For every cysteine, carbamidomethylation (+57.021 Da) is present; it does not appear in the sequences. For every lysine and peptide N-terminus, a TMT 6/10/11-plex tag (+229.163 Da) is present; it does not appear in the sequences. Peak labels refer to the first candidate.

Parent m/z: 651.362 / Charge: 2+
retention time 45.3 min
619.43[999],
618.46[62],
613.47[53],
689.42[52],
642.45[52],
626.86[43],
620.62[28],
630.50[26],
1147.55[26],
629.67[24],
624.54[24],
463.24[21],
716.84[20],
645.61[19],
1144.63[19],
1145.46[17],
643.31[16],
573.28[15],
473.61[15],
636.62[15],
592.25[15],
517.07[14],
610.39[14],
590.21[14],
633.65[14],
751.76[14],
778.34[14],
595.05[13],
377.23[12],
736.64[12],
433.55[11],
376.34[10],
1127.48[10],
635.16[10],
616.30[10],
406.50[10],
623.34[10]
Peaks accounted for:
ion	m/z
prec-H2O++	642.45
Suggested sequence: M[Oxidation]FVSESK, probability 0.85
Modified residues: oxidation on M1
Theoretical neutral mass: 1300.7103 Da
From protein: Protein XRP2 (RP2, O75695)
Position in protein: 324-330
Order not shown by the fragments: M1-K7

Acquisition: Sample origin: Homo sapiens. Proteolysis was carried out with trypsin. Acquisition: CID on Orbitrap Fusion Lumos. Fragments were measured at unit resolution, so match them within 0.5 m/z.